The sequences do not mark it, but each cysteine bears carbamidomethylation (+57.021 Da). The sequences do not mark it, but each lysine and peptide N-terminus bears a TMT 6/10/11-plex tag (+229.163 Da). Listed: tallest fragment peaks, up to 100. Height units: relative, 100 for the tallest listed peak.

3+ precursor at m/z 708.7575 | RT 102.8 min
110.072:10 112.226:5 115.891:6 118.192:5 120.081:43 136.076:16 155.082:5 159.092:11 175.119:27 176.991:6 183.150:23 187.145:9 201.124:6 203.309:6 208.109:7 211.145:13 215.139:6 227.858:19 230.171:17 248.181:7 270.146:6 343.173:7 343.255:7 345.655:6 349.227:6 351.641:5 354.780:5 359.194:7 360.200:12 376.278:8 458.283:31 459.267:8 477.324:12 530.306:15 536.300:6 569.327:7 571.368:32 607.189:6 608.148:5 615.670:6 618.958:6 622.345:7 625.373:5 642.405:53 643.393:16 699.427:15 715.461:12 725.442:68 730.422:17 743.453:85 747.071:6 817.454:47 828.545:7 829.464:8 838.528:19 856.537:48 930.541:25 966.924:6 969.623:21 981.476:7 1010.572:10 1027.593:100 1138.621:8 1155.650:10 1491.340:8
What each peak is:
175.119 y1
360.200 y3
459.267 y4
530.306 y5
643.393 y6
730.422 y7
817.454 y8
930.541 y9
1027.593 y10
1155.650 y11
343.255 b1
458.283 b2
571.368 b3
642.405 b4
743.453 b5
856.537 b6
969.623 b7
343.173 y3-NH3
1010.572 y10-NH3
1138.621 y11-NH3
569.327 y11-H2O++
725.442 b5-H2O
838.528 b6-H2O
715.461 a5
828.545 a6
183.150 internal-PL-CO
187.145 internal-TL-CO
201.124 internal-LS
211.145 internal-PL
215.139 internal-TL
359.194 internal-SSLA
230.171 intact tag
Rank 1: LDLATLLQPLSSLAVNAR, probability 0.99
Mods: only the fixed ones
Chemical formula: C92[13C]4H167N24[15N]O28
Explained intensity: 73%
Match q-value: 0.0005

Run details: Sample from Drosophila melanogaster. Recorded for this sample: extract: iPOND streptavidin pull-down of EdU-labelled nascent chromatin; multiplexed conditions: EdU pulse and thymidine chase replicates. Digestion: trypsin. Spectra were acquired by HCD fragmentation.